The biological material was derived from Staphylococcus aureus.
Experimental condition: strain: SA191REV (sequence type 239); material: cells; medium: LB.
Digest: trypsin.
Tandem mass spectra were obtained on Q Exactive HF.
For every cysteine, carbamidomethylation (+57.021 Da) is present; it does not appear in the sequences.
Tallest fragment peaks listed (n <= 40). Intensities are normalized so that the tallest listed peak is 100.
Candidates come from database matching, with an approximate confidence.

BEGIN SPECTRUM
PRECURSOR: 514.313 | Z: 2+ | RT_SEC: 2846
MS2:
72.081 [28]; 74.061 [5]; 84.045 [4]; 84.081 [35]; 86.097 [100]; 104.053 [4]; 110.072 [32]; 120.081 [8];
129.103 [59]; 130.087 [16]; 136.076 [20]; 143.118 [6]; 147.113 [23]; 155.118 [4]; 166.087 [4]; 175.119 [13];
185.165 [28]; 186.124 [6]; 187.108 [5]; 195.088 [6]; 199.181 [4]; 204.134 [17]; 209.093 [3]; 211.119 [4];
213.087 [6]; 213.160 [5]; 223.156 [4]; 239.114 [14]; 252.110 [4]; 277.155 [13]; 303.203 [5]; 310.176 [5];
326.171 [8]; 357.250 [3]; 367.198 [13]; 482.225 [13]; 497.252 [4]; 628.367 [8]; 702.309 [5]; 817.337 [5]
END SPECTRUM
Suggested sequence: TGIKPDIVGK
Confidence: fairly confident, 90%
Alternatives: nothing close
Molecular formula: C46H82N12O14
Theoretical neutral mass: 1026.6073 Da
Bond coverage: 4 of 9
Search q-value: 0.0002
Residues whose order the peaks leave open: T1-K4, P5-I7
Fragment annotation:
y1 +K	147.113
y2 +G	204.134
y3 +V	303.203
y6 +PDI	628.367
y1-H2O	129.103
y1-NH3	130.087
y2-H2O	186.124
y2-NH3	187.108
a1	74.061
internal PDI	326.171
imm(V)	72.081
imm(K-NH3)	84.081
imm(L/I)	86.097